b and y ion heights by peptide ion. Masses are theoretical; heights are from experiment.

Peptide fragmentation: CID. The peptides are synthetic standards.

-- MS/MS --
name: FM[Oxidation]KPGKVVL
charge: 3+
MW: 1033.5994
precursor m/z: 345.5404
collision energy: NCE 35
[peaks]
	132.1019: 20 [y(1)]
	212.1067: 3 [b(3) 2+]
	231.1703: 5 [y(2)]
	258.1812: 1 [y(5) 2+]
	260.6331: 1 [b(4) 2+]
	295.1111: 10 [b(2)]
	306.7076: 11 [y(6) 2+]
	330.2387: 100 [y(3)]
	353.1913: 3 [b(6) 2+]
	370.7551: 14 [y(7) 2+]
	402.7255: 12 [b(7) 2+]
	423.2061: 2 [b(3)]
	444.2728: 57 [y(8) 2+]
	452.2597: 52 [b(8) 2+]
	458.3337: 1 [y(4)]
	515.3552: 2 [y(5)]
	520.2588: 1 [b(4)]
	577.2803: 1 [b(5)]
	612.4079: 6 [y(6)]
	705.3752: 2 [b(6)]
	740.5029: 1 [y(7)]
	804.4437: 1 [b(7)]

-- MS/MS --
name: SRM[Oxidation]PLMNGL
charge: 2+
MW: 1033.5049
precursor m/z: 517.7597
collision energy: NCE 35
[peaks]
	189.1234: 12 [y(2)]
	244.1404: 9 [b(2)]
	301.1600: 4 [b(5) 2+]
	303.1663: 18 [y(3)]
	366.6802: 9 [b(6) 2+]
	391.1758: 36 [b(3)]
	423.7017: 19 [b(7) 2+]
	434.2068: 20 [y(4)]
	452.2124: 53 [b(8) 2+]
	474.2437: 5 [y(8) 2+]
	488.2286: 4 [b(4)]
	547.2908: 1 [y(5)]
	601.3126: 91 [b(5)]
	644.3436: 17 [y(6)]
	732.3531: 100 [b(6)]
	791.3790: 8 [y(7)]
	846.3961: 17 [b(7)]
	903.4175: 9 [b(8)]
	947.4801: 1 [y(8)]

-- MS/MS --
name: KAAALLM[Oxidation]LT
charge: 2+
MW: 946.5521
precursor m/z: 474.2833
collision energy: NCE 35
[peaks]
	200.1394: 1 [b(2)]
	228.1525: 1 [b(5) 2+]
	233.1496: 29 [y(2)]
	271.1765: 6 [b(3)]
	284.6945: 1 [b(6) 2+]
	342.2136: 26 [b(4)]
	358.2122: 41 [b(7) 2+]
	380.1850: 39 [y(3)]
	414.7542: 68 [b(8) 2+]
	455.2976: 89 [b(5)]
	493.2690: 72 [y(4)]
	568.3817: 56 [b(6)]
	606.3531: 20 [y(5)]
	677.3902: 11 [y(6)]
	715.4171: 100 [b(7)]
	748.4274: 4 [y(7)]
	819.4645: 1 [y(8)]
	828.5012: 82 [b(8)]

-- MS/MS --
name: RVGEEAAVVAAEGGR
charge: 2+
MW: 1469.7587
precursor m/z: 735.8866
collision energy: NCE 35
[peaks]
	232.1404: 1 [y(2)]
	256.1768: 4 [b(2)]
	289.1619: 26 [y(3)]
	313.1983: 7 [b(3)]
	330.1772: 1 [y(7) 2+]
	357.1825: 8 [b(7) 2+]
	415.2299: 4 [y(9) 2+]
	418.2045: 6 [y(4)]
	442.2408: 24 [b(4)]
	450.7485: 2 [y(10) 2+]
	456.2509: 14 [b(9) 2+]
	489.2416: 7 [y(5)]
	515.2698: 8 [y(11) 2+]
	527.2880: 10 [b(11) 2+]
	560.2787: 17 [y(6)]
	571.2834: 79 [b(5)]
	591.8093: 7 [b(12) 2+]
	608.3018: 15 [y(13) 2+]
	620.3200: 11 [b(13) 2+]
	642.3206: 24 [b(6)]
	657.8361: 18 [y(14) 2+]
	659.3471: 15 [y(7)]
	713.3577: 100 [b(7)]
	758.4155: 12 [y(8)]
	812.4261: 35 [b(8)]
	829.4526: 20 [y(9)]
	900.4897: 50 [y(10)]
	911.4945: 25 [b(9)]
	982.5316: 21 [b(10)]
	1029.5323: 38 [y(11)]
	1053.5687: 23 [b(11)]
	1158.5750: 3 [y(12)]
	1182.6113: 56 [b(12)]
	1215.5964: 14 [y(13)]
	1239.6328: 6 [b(13)]
	1296.6543: 20 [b(14)]
	1314.6648: 25 [y(14)]

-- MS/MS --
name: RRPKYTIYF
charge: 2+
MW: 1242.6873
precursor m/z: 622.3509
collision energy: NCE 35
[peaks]
	313.2095: 12 [b(2)]
	329.1496: 20 [y(2)]
	351.2139: 3 [b(5) 2+]
	401.7378: 7 [b(6) 2+]
	410.2623: 6 [b(3)]
	442.2336: 3 [y(3)]
	458.2798: 47 [b(7) 2+]
	466.2498: 7 [y(7) 2+]
	538.3572: 13 [b(4)]
	539.8115: 100 [b(8) 2+]
	543.2813: 2 [y(4)]
	544.3004: 6 [y(8) 2+]
	701.4205: 2 [b(5)]
	706.3447: 4 [y(5)]
	802.4683: 3 [b(6)]
	915.5523: 7 [b(7)]
	931.4924: 18 [y(7)]
	1078.6156: 3 [b(8)]
	1087.5935: 2 [y(8)]

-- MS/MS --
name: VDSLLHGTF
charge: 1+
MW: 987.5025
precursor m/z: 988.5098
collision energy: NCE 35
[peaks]
	324.1554: 1 [y(3)]
	415.2187: 1 [b(4)]
	461.2143: 53 [y(4)]
	528.3028: 8 [b(5)]
	574.2984: 14 [y(5)]
	665.3617: 93 [b(6)]
	687.3824: 5 [y(6)]
	722.3832: 53 [b(7)]
	774.4145: 60 [y(7)]
	823.4308: 100 [b(8)]
	889.4414: 2 [y(8)]

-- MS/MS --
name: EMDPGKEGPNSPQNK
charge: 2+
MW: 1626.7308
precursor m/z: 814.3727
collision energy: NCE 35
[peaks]
	394.1682: 1 [b(7) 2+]
	471.2053: 1 [b(9) 2+]
	486.2671: 7 [y(4)]
	530.1915: 2 [b(5)]
	573.2991: 3 [y(5)]
	578.2913: 3 [y(11) 2+]
	626.8177: 100 [y(12) 2+]
	658.2865: 1 [b(6)]
	687.3420: 1 [y(6)]
	741.3199: 7 [b(14) 2+]
	749.8514: 10 [y(14) 2+]
	784.3948: 9 [y(7)]
	787.3291: 8 [b(7)]
	841.4163: 13 [y(8)]
	844.3505: 1 [b(8)]
	941.4033: 1 [b(9)]
	970.4589: 10 [y(9)]
	1055.4463: 2 [b(10)]
	1098.5538: 1 [y(10)]
	1142.4783: 3 [b(11)]
	1155.5753: 2 [y(11)]
	1252.6281: 1 [y(12)]
	1367.5896: 2 [b(13)]
	1367.6550: 2 [y(13)]
	1481.6326: 1 [b(14)]

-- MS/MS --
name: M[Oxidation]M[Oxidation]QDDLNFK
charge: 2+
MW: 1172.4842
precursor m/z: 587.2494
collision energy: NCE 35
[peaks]
	261.1577: 1 [y(4) 2+]
	294.1812: 35 [y(2)]
	295.0781: 36 [b(2)]
	408.2242: 38 [y(3)]
	423.1367: 14 [b(3)]
	440.2140: 1 [y(7) 2+]
	513.7317: 17 [y(8) 2+]
	521.3082: 49 [y(4)]
	538.1636: 27 [b(4)]
	636.3351: 35 [y(5)]
	653.1906: 39 [b(5)]
	751.3621: 93 [y(6)]
	766.2746: 16 [b(6)]
	879.4207: 100 [y(7)]
	880.3175: 64 [b(7)]
	1026.4561: 9 [y(8)]
	1027.3860: 20 [b(8)]

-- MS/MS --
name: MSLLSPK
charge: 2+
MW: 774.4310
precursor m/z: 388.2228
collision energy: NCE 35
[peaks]
	147.1128: 1 [y(1)]
	219.0798: 28 [b(2)]
	244.1656: 4 [y(2)]
	279.1865: 3 [y(5) 2+]
	322.7025: 1 [y(6) 2+]
	331.1976: 21 [y(3)]
	332.1638: 11 [b(3)]
	444.2816: 26 [y(4)]
	445.2479: 10 [b(4)]
	532.2800: 1 [b(5)]
	557.3657: 77 [y(5)]
	629.3327: 1 [b(6)]
	644.3978: 100 [y(6)]

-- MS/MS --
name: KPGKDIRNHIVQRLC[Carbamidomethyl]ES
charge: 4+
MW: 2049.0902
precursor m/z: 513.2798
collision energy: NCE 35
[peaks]
	176.1043: 1 [b(5) 3+]
	206.1394: 1 [b(4) 2+]
	226.1550: 4 [b(2)]
	235.0925: 2 [y(2)]
	283.1765: 7 [b(3)]
	303.8470: 14 [b(8) 3+]
	320.1949: 1 [b(6) 2+]
	349.5333: 2 [b(9) 3+]
	395.1231: 7 [y(3)]
	396.6871: 3 [y(6) 2+]
	398.2454: 6 [b(7) 2+]
	411.2714: 9 [b(4)]
	419.2119: 2 [y(10) 3+]
	508.2072: 1 [y(4)]
	526.2984: 100 [b(5)]
	547.2826: 4 [y(13) 3+]
	580.3384: 14 [b(10) 2+]
	589.9810: 2 [y(14) 3+]
	608.9881: 3 [y(15) 3+]
	628.3142: 3 [y(10) 2+]
	629.8726: 7 [b(11) 2+]
	639.3824: 7 [b(6)]
	664.3083: 9 [y(5)]
	693.9019: 1 [b(12) 2+]
	706.3648: 4 [y(11) 2+]
	762.9068: 2 [y(12) 2+]
	792.3669: 39 [y(6)]
	795.4835: 1 [b(7)]
	820.4203: 2 [y(13) 2+]
	828.4944: 1 [b(14) 2+]
	884.4678: 1 [y(14) 2+]
	891.4353: 48 [y(7)]
	908.5098: 1 [b(15) 2+]
	909.5265: 3 [b(8)]
	912.9785: 1 [y(15) 2+]
	961.5049: 1 [y(16) 2+]
	1004.5193: 2 [y(8)]
	1046.5853: 1 [b(9)]
	1141.5782: 1 [y(9)]
	1255.6212: 1 [y(10)]

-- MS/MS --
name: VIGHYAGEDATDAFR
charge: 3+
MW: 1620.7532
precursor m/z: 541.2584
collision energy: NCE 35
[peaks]
	175.1190: 2 [y(1)]
	197.1159: 1 [y(3) 2+]
	204.1237: 1 [b(4) 2+]
	213.1598: 11 [b(2)]
	254.6293: 1 [y(4) 2+]
	270.1812: 2 [b(3)]
	285.6554: 1 [b(5) 2+]
	305.1532: 17 [y(5) 2+]
	321.1739: 1 [b(6) 2+]
	322.1874: 13 [y(2)]
	340.6718: 7 [y(6) 2+]
	349.6847: 1 [b(7) 2+]
	393.2245: 31 [y(3)]
	398.1852: 6 [y(7) 2+]
	407.2401: 4 [b(4)]
	414.2060: 27 [b(8) 2+]
	462.7065: 5 [y(8) 2+]
	471.7194: 61 [b(9) 2+]
	491.2173: 3 [y(9) 2+]
	507.2380: 81 [b(10) 2+]
	508.2514: 100 [y(4)]
	526.7358: 3 [y(10) 2+]
	557.7618: 23 [b(11) 2+]
	570.3035: 4 [b(5)]
	608.2675: 2 [y(11) 2+]
	609.2991: 99 [y(5)]
	615.2753: 21 [b(12) 2+]
	641.3406: 12 [b(6)]
	650.7938: 6 [b(13) 2+]
	676.7969: 1 [y(12) 2+]
	680.3362: 19 [y(6)]
	698.3621: 7 [b(7)]
	705.3077: 53 [y(13) 2+]
	724.3281: 4 [b(14) 2+]
	761.8497: 7 [y(14) 2+]
	795.3632: 16 [y(7)]
	827.4046: 29 [b(8)]
	924.4058: 1 [y(8)]
	942.4316: 15 [b(9)]
	981.4272: 1 [y(9)]
	1013.4687: 12 [b(10)]
	1052.4644: 1 [y(10)]
	1114.5164: 1 [b(11)]
	1229.5433: 1 [b(12)]
	1300.5804: 1 [b(13)]

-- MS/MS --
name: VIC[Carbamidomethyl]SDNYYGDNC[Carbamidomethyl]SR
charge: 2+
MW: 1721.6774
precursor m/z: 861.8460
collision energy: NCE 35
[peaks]
	262.1510: 2 [y(2)]
	373.1904: 10 [b(3)]
	422.1816: 7 [y(3)]
	460.2224: 2 [b(4)]
	536.2245: 24 [y(4)]
	574.7249: 1 [y(9) 2+]
	575.2494: 8 [b(5)]
	632.2384: 1 [y(10) 2+]
	651.2515: 14 [y(5)]
	675.7544: 2 [y(11) 2+]
	689.2923: 7 [b(6)]
	708.2729: 93 [y(6)]
	755.7697: 100 [y(12) 2+]
	812.3118: 7 [y(13) 2+]
	852.3557: 31 [b(7)]
	871.3363: 83 [y(7)]
	1015.4189: 21 [b(8)]
	1034.3997: 24 [y(8)]
	1072.4404: 5 [b(9)]
	1148.4425: 23 [y(9)]
	1187.4674: 11 [b(10)]
	1263.4695: 10 [y(10)]
	1301.5103: 4 [b(11)]
	1350.5015: 26 [y(11)]
	1461.5409: 3 [b(12)]
	1510.5322: 12 [y(12)]
	1548.5730: 2 [b(13)]

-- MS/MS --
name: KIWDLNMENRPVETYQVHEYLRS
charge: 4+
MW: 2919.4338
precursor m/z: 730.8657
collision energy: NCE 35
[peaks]
	242.1863: 1 [b(2)]
	262.1510: 1 [y(2)]
	268.8048: 2 [y(6) 3+]
	272.1499: 1 [b(4) 2+]
	301.8276: 2 [y(7) 3+]
	334.1741: 1 [y(5) 2+]
	344.5138: 1 [y(8) 3+]
	375.2350: 2 [y(3)]
	402.7036: 12 [y(6) 2+]
	428.2656: 1 [b(3)]
	432.5508: 1 [y(10) 3+]
	434.2204: 1 [b(10) 3+]
	451.2336: 1 [b(7) 2+]
	452.2378: 3 [y(7) 2+]
	475.5650: 1 [y(11) 3+]
	499.5941: 4 [b(12) 3+]
	508.5878: 2 [y(12) 3+]
	516.2671: 2 [y(8) 2+]
	538.2984: 10 [y(4)]
	540.9387: 2 [y(13) 3+]
	543.2925: 10 [b(4)]
	576.2909: 2 [b(14) 3+]
	597.7988: 7 [y(9) 2+]
	630.9868: 22 [y(15) 3+]
	648.3226: 13 [y(10) 2+]
	650.8270: 4 [b(10) 2+]
	656.3766: 6 [b(5)]
	667.3409: 29 [y(5)]
	674.0009: 16 [y(16) 3+]
	699.3533: 8 [b(11) 2+]
	706.3543: 7 [b(17) 3+]
	717.6811: 7 [y(17) 3+]
	748.8876: 1 [b(12) 2+]
	752.0406: 5 [b(18) 3+]
	755.6954: 19 [y(18) 3+]
	762.3781: 3 [y(12) 2+]
	770.4196: 2 [b(6)]
	793.3901: 50 [y(19) 3+]
	795.0548: 10 [b(19) 3+]
	804.3999: 26 [y(6)]
	810.9045: 9 [y(13) 2+]
	813.4089: 4 [b(13) 2+]
	831.7324: 32 [y(20) 3+]
	849.4093: 3 [b(20) 3+]
	863.9327: 6 [b(14) 2+]
	887.1039: 6 [b(21) 3+]
	901.4600: 2 [b(7)]
	903.4683: 10 [y(7)]
	931.4536: 100 [y(22) 3+]
	939.1377: 2 [b(22) 3+]
	945.4644: 10 [b(15) 2+]
	945.9765: 10 [y(15) 2+]
	1009.4937: 13 [b(16) 2+]
	1010.4978: 8 [y(16) 2+]
	1030.5027: 7 [b(8)]
	1031.5269: 17 [y(8)]
	1059.0278: 17 [b(17) 2+]
	1076.0181: 3 [y(17) 2+]
	1127.5574: 2 [b(18) 2+]
	1133.0394: 10 [y(18) 2+]
	1144.5455: 1 [b(9)]
	1189.5815: 5 [y(19) 2+]
	1192.0786: 1 [b(19) 2+]
	1194.5902: 2 [y(9)]
	1273.6102: 1 [b(20) 2+]
	1295.6378: 1 [y(10)]
	1300.6466: 1 [b(10)]
	1424.6804: 1 [y(11)]
	1496.7678: 1 [b(12)]
	1620.8016: 1 [y(13)]
	1625.8104: 1 [b(13)]

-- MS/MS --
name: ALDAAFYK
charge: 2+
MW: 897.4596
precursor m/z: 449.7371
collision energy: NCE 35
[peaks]
	147.1128: 1 [y(1)]
	185.1284: 25 [b(2)]
	300.1554: 8 [b(3)]
	300.1630: 8 [y(5) 2+]
	310.1761: 2 [y(2)]
	357.6765: 1 [y(6) 2+]
	371.1925: 4 [b(4)]
	414.2185: 3 [y(7) 2+]
	442.2296: 3 [b(5)]
	457.2445: 4 [y(3)]
	528.2817: 8 [y(4)]
	589.2980: 2 [b(6)]
	599.3188: 10 [y(5)]
	714.3457: 100 [y(6)]
	752.3614: 2 [b(7)]
	827.4298: 1 [y(7)]